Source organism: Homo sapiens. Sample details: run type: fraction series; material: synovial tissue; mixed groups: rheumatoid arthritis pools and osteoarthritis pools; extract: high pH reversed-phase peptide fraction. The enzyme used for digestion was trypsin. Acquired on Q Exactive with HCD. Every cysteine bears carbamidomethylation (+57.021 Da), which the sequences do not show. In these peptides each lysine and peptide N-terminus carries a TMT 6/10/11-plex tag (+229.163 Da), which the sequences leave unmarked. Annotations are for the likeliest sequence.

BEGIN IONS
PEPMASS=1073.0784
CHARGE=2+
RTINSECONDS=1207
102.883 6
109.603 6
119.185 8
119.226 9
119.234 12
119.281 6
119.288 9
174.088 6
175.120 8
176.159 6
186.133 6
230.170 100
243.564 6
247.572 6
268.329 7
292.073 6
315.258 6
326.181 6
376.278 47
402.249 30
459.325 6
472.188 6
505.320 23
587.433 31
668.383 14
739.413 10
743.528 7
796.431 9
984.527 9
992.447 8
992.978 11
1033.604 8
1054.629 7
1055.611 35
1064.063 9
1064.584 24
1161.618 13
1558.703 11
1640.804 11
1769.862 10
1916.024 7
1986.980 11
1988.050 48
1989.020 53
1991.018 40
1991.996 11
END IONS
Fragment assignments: y1 +K (376.278), y2 +E (505.320), y3 +Y (668.383), y4 +A (739.413), y5 +G (796.431), y7 +TS (984.527), y12 (1558.703), b1 +K (587.433), b3 +GV (743.528), b6 +CEE (1161.618), b11 (1640.804), b12 +E (1769.862), prec-H2O++ (1064.063), prec-NH3++ (1064.584), cleaved tag (230.170)
Top candidate: KGVCEETSGAYEK
Probability correct: 99%
PTMs: only the fixed ones; Elemental formula: C84[13C]12H156N19[15N]3O30S; Backbone bonds with an ion: 8 of 12; Neutral mass: 2144.142 Da